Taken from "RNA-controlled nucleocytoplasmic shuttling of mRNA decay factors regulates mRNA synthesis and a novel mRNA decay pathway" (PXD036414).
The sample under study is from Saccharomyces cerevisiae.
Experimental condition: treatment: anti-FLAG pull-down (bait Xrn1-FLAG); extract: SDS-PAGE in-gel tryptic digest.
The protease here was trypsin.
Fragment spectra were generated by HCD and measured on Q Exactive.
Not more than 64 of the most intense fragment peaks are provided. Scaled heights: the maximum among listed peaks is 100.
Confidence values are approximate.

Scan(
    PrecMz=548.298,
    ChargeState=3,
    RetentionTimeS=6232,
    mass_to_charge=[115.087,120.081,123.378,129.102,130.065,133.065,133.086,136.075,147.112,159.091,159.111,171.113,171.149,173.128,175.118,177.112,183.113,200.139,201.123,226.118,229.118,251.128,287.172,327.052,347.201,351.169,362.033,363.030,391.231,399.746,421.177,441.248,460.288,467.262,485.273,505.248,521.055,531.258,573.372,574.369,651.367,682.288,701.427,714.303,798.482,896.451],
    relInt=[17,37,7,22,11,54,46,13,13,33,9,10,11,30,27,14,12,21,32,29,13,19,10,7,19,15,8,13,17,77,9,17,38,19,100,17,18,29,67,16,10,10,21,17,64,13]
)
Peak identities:
| m/z | ion |
|---|---|
| 159.09 | imm. W |
| 175.12 | y1 |
| 201.12 | a2 |
| 229.12 | b2 |
| 347.20 | y3 |
| 391.23 | y7-NH3^2 |
| 399.75 | y7^2 |
| 460.29 | y4 |
| 573.37 | y5 |
| 701.43 | y6 |
| 714.30 | b6-H2O |
| 798.48 | y7 |
Top candidate: VEWTESIPQIIATR 0.99
Mods: none
Chemical formula: C74H119N19O23
Calculated mass: 1641.8726 Da
Explained intensity: 38%
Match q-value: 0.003
Source protein: Sister chromatid cohesion protein PDS5 (PDS5, Q04264)
Location: 339-352
Order not shown by the fragments: V1-E2, W3-I7, A12-T13